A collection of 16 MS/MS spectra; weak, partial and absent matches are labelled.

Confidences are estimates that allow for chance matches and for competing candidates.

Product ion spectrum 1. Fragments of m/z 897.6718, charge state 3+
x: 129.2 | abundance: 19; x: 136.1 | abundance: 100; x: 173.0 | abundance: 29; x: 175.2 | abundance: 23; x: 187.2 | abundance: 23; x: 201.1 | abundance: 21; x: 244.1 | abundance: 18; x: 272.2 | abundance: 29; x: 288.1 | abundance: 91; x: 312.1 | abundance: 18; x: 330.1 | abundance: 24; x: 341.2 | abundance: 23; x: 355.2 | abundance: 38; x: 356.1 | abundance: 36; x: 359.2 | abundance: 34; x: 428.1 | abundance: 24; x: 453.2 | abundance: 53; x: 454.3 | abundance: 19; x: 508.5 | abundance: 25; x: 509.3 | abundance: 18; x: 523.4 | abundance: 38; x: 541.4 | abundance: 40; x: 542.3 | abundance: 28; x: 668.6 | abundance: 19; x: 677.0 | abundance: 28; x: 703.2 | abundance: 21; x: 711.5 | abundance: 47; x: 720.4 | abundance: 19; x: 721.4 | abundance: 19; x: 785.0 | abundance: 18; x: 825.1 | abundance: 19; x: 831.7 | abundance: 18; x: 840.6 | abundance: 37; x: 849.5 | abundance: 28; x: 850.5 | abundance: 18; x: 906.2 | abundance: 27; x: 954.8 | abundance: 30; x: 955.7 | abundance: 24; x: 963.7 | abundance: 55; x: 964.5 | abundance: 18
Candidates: none found

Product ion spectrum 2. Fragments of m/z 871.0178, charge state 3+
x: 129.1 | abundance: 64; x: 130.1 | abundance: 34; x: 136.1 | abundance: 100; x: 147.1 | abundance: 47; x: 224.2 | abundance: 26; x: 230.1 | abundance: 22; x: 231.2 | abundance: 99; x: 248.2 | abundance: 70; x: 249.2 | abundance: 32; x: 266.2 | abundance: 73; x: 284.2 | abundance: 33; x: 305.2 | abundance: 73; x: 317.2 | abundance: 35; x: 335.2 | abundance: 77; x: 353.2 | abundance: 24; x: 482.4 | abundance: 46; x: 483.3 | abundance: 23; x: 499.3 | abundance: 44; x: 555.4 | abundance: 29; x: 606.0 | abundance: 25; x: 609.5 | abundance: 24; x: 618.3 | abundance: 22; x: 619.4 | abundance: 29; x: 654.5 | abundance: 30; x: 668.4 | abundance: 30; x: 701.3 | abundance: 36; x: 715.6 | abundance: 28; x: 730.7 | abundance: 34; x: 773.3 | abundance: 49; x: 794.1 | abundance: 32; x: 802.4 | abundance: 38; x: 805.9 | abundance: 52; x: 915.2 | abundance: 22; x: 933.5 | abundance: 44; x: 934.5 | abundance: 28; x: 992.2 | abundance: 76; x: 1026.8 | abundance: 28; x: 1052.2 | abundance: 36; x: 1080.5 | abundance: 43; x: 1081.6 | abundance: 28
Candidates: unassigned

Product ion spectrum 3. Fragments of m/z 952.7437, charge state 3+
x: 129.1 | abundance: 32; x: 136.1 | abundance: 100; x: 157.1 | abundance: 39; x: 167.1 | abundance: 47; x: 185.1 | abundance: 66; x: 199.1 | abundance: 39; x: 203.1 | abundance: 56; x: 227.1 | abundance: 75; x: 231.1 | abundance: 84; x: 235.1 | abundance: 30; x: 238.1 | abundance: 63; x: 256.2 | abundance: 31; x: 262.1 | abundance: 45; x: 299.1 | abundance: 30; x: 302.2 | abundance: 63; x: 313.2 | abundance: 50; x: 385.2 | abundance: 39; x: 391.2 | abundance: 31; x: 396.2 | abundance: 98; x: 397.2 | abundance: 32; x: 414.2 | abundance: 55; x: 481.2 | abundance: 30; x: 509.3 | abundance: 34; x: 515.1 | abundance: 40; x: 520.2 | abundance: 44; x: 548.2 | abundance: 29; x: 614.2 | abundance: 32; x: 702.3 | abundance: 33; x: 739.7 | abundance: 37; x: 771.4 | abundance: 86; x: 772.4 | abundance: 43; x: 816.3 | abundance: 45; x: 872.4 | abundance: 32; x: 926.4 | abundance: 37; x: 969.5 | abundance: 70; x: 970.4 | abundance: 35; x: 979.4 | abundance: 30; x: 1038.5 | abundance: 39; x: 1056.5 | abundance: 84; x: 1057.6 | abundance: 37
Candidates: unidentified

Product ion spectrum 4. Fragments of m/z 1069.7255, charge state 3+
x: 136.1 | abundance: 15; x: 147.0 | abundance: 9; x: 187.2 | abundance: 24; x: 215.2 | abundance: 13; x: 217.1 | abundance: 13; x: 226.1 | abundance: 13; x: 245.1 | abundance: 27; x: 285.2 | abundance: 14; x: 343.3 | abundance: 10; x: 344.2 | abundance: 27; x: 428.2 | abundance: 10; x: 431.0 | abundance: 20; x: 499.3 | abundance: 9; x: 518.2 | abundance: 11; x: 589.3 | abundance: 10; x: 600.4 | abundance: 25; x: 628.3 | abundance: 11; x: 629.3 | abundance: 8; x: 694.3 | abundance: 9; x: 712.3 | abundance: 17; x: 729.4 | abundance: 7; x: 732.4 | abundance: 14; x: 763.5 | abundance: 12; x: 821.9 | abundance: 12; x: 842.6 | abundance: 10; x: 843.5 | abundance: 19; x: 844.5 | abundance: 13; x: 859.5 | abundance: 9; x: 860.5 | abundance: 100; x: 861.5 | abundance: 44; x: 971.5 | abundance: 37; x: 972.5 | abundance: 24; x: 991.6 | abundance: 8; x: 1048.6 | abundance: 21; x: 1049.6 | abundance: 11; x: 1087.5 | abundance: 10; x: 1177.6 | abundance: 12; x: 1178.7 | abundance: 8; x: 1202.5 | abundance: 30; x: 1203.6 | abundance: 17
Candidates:
- DEVFHTDQDDPS(+79.97)S(+79.97)S(+79.97)DDEGMPYTRPVK	secure
Peaks accounted for: immonium Y at 136.1 | y1 at 147.0 | a2 at 217.1 | b2 at 245.1 | y3 at 343.3 | b3 at 344.2 | y7++ at 431.0 | y4 at 499.3 | y10++ at 589.3 | y5 at 600.4 | b5 at 628.3 | b6 at 729.4 | y6 at 763.5 | y7-H2O at 842.6 | y7-NH3 at 843.5 | y7 at 860.5 | y7 iso1 at 861.5 | y8 at 991.6 | y9 at 1048.6 | y9 iso1 at 1049.6 | b9 at 1087.5 | y10 at 1177.6 | y10 iso1 at 1178.7 | b10 at 1202.5 | b10 iso1 at 1203.6

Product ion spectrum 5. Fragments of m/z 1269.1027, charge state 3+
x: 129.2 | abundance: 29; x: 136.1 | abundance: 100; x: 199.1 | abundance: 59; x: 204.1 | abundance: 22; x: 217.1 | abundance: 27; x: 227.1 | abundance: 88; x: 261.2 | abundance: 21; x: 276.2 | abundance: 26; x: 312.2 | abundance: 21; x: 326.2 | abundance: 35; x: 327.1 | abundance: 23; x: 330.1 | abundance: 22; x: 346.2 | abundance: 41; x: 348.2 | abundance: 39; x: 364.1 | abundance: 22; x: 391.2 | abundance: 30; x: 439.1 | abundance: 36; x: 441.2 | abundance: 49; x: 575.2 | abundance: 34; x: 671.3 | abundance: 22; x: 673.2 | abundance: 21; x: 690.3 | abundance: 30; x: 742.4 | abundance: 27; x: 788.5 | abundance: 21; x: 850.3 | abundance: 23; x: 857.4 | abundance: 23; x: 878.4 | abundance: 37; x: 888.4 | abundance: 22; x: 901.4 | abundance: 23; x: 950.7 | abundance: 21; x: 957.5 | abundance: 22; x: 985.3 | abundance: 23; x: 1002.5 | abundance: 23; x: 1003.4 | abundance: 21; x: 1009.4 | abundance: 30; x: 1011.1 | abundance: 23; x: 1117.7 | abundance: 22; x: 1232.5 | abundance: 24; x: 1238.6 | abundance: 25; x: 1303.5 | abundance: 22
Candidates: unidentified

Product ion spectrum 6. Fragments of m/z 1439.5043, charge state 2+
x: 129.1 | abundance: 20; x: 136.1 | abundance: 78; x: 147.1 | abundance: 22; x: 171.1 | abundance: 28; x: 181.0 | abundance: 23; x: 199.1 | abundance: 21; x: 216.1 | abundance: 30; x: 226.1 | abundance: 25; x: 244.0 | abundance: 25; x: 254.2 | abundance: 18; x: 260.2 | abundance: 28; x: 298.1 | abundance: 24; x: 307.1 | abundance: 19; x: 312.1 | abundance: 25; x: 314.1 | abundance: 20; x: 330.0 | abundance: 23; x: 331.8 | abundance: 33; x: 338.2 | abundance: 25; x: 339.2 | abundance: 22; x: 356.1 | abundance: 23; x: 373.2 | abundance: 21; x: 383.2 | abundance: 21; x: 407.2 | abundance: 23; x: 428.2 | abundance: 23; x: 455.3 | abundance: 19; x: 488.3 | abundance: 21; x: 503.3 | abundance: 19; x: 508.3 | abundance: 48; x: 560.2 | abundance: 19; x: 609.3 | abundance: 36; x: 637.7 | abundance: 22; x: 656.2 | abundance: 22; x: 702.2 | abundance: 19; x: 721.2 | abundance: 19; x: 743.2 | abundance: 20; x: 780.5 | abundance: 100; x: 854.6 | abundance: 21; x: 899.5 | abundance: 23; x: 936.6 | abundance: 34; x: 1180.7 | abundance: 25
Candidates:
- NEEDS(+79.97)EGSS(+79.97)DEDEDEDGVGNTTFLK	uncertain
- NEEDS(+79.97)EGS(+79.97)SDEDEDEDGVGNTTFLK	outside chance
- NEEDSEGS(+79.97)S(+79.97)DEDEDEDGVGNTTFLK	outside chance
Localization is not certain.
Peaks accounted for, assuming the first: y1-H2O at 129.1 | y1 at 147.1 | a2 at 216.1 | b2-H2O at 226.1 | b2 at 244.0 | y2 at 260.2 | b3-NH3 at 356.1 | b3 at 373.2 | y3 at 407.2 | b4 at 488.3 | y4 at 508.3 | y5 at 609.3 | b7-H3PO4 at 743.2 | y7 at 780.5 | y9 at 936.6 | y11 at 1180.7

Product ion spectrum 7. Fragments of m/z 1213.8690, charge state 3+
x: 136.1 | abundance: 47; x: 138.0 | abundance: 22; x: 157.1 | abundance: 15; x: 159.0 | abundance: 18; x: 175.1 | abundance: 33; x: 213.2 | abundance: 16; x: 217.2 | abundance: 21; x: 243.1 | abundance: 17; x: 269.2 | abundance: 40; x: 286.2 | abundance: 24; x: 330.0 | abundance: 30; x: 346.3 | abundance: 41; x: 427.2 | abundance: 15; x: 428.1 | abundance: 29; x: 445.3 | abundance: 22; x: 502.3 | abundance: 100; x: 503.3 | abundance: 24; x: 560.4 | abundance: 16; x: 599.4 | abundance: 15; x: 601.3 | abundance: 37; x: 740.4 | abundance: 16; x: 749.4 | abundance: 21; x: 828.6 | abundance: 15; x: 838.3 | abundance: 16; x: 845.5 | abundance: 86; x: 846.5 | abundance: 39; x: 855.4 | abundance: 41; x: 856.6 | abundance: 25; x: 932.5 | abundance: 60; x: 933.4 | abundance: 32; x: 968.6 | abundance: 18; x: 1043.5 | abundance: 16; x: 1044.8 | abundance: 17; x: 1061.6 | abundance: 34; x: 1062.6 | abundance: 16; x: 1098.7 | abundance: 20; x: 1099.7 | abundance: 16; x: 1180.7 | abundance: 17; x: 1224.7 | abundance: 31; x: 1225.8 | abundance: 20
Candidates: none found

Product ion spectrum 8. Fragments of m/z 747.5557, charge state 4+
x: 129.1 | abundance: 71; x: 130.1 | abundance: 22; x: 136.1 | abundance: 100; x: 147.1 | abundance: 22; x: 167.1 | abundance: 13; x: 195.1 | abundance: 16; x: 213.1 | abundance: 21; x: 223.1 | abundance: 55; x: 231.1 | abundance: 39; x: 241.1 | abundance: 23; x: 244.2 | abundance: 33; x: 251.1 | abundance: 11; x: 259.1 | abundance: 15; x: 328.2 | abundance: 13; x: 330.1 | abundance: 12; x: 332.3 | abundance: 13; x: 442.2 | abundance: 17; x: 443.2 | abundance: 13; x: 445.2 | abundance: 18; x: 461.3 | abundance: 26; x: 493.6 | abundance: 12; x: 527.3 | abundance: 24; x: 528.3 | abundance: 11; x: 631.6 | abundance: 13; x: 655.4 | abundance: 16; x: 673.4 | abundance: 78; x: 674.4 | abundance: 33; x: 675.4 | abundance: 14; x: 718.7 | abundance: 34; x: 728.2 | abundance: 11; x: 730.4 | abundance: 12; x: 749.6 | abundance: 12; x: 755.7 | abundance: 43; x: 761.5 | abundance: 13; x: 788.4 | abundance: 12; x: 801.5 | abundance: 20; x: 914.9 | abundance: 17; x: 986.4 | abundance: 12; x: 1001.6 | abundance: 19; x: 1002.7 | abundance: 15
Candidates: none found

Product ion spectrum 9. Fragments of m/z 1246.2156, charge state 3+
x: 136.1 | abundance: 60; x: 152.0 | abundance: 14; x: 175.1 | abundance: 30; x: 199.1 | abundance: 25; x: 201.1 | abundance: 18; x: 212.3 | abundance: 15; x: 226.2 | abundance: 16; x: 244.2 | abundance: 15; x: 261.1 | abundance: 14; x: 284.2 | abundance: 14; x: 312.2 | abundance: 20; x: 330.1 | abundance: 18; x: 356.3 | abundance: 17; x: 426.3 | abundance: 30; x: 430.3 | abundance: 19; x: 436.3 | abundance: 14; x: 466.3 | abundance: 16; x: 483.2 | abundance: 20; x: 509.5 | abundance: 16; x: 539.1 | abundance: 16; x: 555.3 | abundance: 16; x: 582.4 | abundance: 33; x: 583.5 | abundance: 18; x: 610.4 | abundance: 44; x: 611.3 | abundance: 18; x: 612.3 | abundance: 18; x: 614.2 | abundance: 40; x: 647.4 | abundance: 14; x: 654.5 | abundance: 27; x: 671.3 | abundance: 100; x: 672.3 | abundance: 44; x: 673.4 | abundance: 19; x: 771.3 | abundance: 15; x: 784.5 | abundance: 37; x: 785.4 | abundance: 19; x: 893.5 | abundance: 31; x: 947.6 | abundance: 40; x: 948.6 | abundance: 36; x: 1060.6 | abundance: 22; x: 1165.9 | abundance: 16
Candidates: not identified

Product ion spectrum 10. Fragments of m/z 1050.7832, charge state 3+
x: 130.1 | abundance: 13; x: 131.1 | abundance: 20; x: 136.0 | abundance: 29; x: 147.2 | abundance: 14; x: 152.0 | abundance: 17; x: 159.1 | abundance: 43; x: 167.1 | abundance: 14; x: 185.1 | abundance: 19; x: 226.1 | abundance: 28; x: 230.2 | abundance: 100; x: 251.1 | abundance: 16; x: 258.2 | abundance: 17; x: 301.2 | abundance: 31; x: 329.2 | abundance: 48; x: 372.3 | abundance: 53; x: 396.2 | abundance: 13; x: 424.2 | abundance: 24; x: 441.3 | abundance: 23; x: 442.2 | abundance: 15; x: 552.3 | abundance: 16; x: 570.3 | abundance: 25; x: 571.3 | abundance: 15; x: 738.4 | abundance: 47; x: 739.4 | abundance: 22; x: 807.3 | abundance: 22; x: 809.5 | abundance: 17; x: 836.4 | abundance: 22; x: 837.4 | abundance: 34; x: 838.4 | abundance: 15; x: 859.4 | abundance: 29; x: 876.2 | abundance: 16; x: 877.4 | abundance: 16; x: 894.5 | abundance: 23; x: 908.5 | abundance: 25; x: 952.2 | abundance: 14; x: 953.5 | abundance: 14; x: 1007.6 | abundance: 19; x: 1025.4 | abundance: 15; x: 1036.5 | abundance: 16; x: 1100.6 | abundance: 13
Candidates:
- SAAVLEEHAQEDTAQETHLSS(+79.97)PAES(+79.97)PQK	uncertain
- SAAVLEEHAQEDT(+79.97)AQETHLSSPAES(+79.97)PQK	outside chance
- SAAVLEEHAQEDTAQET(+79.97)HLSSPAES(+79.97)PQK	outside chance
- SAAVLEEHAQEDTAQETHLS(+79.97)SPAES(+79.97)PQK	outside chance
Localization is not certain.
Peaks accounted for, assuming the first: y1-NH3 at 130.1 | a2 at 131.1 | y1 at 147.2 | b2 at 159.1 | b3 at 230.2 | y2-NH3 at 258.2 | a4 at 301.2 | b4 at 329.2 | y3 at 372.3 | y4-H3PO4 at 441.3 | y5-H3PO4 at 570.3 | y7-H3PO4 at 738.4 | y7 at 836.4 | b8 at 837.4 | b8 iso1 at 838.4 | b9 at 908.5 | b10 at 1036.5

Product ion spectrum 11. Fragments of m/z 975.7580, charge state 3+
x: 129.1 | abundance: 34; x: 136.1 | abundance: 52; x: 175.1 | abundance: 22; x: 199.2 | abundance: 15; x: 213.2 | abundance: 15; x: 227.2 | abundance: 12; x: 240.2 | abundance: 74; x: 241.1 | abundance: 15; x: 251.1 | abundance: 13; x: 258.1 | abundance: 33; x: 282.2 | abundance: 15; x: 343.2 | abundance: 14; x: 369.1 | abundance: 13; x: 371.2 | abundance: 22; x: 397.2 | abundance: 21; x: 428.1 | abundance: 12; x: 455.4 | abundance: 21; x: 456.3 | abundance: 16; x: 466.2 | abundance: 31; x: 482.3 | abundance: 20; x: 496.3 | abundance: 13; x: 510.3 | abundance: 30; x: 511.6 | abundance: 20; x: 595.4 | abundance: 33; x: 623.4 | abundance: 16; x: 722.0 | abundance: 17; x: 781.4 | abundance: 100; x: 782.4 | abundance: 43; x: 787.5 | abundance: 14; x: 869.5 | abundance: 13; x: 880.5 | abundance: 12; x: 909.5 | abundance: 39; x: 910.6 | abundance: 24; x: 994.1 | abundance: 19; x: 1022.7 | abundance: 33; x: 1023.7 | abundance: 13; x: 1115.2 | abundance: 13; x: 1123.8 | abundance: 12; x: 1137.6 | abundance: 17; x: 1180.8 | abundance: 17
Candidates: no reliable match

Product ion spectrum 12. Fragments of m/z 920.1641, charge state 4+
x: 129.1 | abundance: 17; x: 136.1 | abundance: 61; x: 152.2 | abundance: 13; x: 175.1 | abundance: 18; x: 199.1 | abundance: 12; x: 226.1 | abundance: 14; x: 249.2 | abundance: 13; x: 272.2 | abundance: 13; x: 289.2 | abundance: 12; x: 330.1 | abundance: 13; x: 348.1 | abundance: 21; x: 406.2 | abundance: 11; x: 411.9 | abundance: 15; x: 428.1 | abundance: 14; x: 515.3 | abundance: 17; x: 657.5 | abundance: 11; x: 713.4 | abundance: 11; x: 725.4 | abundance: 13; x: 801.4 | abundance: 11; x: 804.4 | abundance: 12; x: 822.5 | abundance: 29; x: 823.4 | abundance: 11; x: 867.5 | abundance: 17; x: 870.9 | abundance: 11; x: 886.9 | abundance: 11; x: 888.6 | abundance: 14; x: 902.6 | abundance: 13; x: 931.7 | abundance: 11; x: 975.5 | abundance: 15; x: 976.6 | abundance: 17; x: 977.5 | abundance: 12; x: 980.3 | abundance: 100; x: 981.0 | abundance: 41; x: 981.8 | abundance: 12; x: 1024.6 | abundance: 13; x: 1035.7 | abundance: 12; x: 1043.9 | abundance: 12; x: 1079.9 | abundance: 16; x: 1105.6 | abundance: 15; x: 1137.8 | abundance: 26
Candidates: unidentified

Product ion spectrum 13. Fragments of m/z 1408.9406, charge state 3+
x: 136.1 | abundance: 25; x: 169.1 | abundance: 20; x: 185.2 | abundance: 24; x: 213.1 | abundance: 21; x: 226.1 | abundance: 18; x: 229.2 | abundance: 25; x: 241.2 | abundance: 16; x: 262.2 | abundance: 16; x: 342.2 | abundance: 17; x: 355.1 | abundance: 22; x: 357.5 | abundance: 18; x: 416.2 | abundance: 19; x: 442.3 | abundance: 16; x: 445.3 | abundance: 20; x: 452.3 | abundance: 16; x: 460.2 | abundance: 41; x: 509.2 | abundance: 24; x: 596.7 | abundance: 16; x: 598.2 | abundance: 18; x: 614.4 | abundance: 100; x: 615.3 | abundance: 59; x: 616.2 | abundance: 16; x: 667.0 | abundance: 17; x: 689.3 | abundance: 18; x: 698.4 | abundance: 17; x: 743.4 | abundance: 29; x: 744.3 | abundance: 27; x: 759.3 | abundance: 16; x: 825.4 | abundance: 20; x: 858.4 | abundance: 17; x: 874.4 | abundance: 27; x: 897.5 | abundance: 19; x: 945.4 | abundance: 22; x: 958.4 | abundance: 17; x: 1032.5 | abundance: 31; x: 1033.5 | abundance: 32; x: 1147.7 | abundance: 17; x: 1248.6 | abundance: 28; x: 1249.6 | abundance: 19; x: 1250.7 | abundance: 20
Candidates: unidentified

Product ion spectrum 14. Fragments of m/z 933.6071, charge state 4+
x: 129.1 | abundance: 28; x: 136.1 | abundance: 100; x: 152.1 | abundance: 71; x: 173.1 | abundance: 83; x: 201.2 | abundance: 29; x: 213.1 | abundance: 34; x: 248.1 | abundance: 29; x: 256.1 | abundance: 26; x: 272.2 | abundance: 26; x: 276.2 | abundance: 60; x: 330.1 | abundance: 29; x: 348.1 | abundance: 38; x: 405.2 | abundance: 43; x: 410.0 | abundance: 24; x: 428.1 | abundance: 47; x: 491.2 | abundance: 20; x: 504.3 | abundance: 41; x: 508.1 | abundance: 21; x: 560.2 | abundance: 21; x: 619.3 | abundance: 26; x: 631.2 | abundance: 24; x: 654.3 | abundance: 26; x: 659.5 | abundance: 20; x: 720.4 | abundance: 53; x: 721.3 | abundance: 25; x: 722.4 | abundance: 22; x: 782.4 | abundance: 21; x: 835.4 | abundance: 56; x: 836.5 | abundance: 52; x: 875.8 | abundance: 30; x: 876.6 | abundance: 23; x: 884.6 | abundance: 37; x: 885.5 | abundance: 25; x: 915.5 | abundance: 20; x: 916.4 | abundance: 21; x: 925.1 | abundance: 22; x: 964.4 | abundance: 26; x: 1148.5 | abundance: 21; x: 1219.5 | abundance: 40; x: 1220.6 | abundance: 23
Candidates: unassigned

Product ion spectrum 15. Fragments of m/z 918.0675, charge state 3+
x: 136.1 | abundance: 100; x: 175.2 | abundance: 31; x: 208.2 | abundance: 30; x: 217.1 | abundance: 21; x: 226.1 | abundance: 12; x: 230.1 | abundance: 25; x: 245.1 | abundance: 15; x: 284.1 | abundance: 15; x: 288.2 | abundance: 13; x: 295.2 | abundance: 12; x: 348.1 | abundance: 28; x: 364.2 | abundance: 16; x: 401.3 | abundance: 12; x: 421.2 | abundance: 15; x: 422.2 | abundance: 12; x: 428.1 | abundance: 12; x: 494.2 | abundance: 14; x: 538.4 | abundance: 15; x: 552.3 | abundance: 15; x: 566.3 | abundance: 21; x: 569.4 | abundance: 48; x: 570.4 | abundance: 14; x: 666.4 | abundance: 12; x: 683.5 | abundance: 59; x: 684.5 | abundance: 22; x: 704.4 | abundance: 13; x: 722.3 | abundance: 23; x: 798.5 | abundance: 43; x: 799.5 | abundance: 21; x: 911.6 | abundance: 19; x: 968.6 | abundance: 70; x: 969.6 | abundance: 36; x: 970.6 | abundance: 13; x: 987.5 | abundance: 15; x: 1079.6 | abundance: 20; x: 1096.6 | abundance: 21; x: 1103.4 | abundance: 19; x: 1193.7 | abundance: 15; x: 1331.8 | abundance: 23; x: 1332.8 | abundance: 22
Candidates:
- TQAQHSS(+79.97)PGEMASS(+79.97)PQGLDNPALLR	uncertain
- TQAQHSS(+79.97)PGEMAS(+79.97)SPQGLDNPALLR	outside chance
- TQAQHS(+79.97)SPGEMASS(+79.97)PQGLDNPALLR	outside chance
- TQAQHS(+79.97)SPGEMAS(+79.97)SPQGLDNPALLR	outside chance
Localization is not certain.
Peaks accounted for, assuming the first: y1 at 175.2 | b2 at 230.1 | b3-NH3 at 284.1 | y2 at 288.2 | y3 or a4 at 401.3 | b10++ at 552.3 | b5 at 566.3 | y5 at 569.4 | y5 iso1 at 570.4 | y6-NH3 at 666.4 | y6 at 683.5 | y6 iso1 at 684.5 | b7-H3PO4 at 722.3 | y7 at 798.5 | y7 iso1 at 799.5 | y8 at 911.6 | y9 at 968.6 | y9 iso1 at 969.6 | y10-NH3 at 1079.6 | y10 at 1096.6 | b10 at 1103.4 | y11 at 1193.7

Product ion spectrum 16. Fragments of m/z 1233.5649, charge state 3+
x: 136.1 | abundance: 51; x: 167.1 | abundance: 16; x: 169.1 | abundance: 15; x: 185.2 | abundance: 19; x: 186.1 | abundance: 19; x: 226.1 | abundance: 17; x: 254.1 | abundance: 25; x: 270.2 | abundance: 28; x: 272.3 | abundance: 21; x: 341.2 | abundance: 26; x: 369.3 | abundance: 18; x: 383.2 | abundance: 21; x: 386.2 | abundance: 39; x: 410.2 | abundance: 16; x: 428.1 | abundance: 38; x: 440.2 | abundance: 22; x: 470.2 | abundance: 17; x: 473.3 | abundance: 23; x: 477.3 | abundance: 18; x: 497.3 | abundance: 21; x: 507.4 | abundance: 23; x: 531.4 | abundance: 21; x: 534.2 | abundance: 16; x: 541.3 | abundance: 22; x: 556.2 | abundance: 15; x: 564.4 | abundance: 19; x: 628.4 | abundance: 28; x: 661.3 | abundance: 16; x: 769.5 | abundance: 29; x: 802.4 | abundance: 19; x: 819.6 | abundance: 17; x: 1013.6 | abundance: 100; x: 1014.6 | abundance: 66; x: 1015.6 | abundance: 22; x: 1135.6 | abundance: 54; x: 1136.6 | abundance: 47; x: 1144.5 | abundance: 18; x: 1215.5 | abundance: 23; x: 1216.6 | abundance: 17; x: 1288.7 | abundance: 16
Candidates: no peptide assigned

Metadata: Material from Mus musculus was analysed. Acquisition was done on Orbitrap Fusion Lumos. Low-resolution MS/MS; allow 0.5 m/z on fragment masses.